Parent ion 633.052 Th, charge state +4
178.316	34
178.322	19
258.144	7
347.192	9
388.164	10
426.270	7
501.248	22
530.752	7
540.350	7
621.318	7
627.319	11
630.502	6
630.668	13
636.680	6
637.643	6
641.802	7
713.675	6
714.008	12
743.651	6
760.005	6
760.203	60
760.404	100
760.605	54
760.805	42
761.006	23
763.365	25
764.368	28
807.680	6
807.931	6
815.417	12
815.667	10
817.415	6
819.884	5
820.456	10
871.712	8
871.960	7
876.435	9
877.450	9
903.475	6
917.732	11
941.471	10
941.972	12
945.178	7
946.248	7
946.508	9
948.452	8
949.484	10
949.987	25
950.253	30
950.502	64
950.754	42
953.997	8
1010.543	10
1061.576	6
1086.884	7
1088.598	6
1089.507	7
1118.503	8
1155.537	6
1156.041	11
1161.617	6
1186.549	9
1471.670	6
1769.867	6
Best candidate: FGWPM[+15.9949]GPAYLMDVVGIDTGHHGR (prob. 0.35) or FGWPMGPAYLM[+15.9949]DVVGIDTGHHGR (prob. 0.25)
Too few site-determining ions to place the modification firmly.
Matched peaks under the best match: [(713.675, "y20^3"), (714.008, "y20^3+i"), (876.435, "z8"), (1089.507, "c20^2"), (1118.503, "b10-H2O"), (1186.549, "c22^2")]

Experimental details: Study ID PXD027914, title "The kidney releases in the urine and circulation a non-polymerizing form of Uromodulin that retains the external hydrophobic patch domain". Experimental condition: organism: Homo sapiens; method: Orbitrap Fusion Lumos, trypsin digest, EThcD. The peptides come from proteins digested with trypsin. Tandem mass spectra were obtained by EThcD.